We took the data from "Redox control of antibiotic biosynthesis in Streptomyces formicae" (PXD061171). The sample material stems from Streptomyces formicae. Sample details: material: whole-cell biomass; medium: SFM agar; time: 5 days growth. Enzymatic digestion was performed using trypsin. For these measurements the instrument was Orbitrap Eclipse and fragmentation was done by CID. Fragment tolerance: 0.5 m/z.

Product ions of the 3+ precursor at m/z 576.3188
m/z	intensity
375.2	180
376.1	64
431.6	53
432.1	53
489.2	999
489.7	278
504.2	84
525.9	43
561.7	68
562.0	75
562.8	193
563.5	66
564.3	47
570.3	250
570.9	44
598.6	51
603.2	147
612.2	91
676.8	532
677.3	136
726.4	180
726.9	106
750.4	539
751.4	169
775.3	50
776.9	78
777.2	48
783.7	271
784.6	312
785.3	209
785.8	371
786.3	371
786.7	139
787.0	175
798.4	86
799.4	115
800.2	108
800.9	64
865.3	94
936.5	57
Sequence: [TMTpro]-RGSSVADFVEVTR (confident)
PTMs: a TMTpro tag on the N-terminus; Molecular formula: C68[13C]7H124N20[15N]2O24; Error: +0.7 ppm; Intensity explained: 54%; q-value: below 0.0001; Source protein: Large ribosomal subunit protein uL2 (rplB, A0A291QE81); Residues: 14-26; Protein's organism: Streptomyces formicae; Neutral mass: 1725.935 Da; Order not fixed by the main ion series: R1-S3, S4-V5
Interpreted peaks: 375.2 -> y3, 376.1 -> y3 isotope, 431.6 -> b6++, 489.2 -> b7++, 504.2 -> y4, 562.0 -> y10++, 562.8 -> b8++, 570.3 -> parent-H2O+++, 603.2 -> y5, 612.2 -> b9++, 676.8 -> b10++, 726.4 -> b11++, 750.4 -> y6, 751.4 -> y6 isotope, 776.9 -> b12++, 865.3 -> y7, 936.5 -> y8